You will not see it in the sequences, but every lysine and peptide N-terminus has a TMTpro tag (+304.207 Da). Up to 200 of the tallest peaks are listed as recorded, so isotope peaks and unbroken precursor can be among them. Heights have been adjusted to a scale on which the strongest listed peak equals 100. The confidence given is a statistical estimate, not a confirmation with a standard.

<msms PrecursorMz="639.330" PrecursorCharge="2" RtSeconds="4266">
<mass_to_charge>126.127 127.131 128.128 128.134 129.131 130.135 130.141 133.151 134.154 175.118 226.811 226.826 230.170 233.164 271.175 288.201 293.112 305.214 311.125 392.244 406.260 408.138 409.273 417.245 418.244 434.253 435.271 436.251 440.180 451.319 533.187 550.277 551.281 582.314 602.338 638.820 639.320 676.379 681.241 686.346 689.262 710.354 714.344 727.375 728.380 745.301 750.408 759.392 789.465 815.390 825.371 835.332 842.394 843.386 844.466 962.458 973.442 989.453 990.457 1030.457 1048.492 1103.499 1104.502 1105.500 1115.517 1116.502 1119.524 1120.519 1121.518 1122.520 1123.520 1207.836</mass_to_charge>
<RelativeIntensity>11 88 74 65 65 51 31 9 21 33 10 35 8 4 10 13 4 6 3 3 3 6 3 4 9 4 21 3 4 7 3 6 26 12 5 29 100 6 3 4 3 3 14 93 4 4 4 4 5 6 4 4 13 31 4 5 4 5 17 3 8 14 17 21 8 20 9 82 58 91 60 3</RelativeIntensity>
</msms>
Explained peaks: 126.127 = reporter, 127.131 = reporter, 128.128 = reporter, 128.134 = reporter, 129.131 = reporter, 130.135 = reporter, 130.141 = reporter, 133.151 = reporter, 134.154 = reporter, 175.118 = y1, 271.175 = y2-NH3, 288.201 = y2, 305.214 = cleaved tag, 408.138 = DYE internal, 418.244 = y3-NH3, 435.271 = y3, 436.251 = b1, 440.180 = YEF internal, 551.281 = b2, 686.346 = a3, 710.354 = y5-NH3, 714.344 = b3, 727.375 = y5, 728.380 = y5+i, 815.390 = a4, 825.371 = b4-H2O, 842.394 = y6, 843.386 = b4, 962.458 = a5, 990.457 = b5
Proposed sequence: MDYEFLR [99%]
Modified residues: only the fixed ones | Elemental formula: C52[13C]7H89N11[15N]2O16S | Matched intensity: 52% | Cleavages seen: 6 of 6 | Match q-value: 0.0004 | Residues whose order the peaks leave open: none
Apparently also in the isolation window: ELEIWAGR [z=2] - 602.338 = y5, 676.379 = b3, 789.465 = b4, 844.466 = y7

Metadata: Protein cleavage by trypsin. Measured on Orbitrap Fusion Lumos.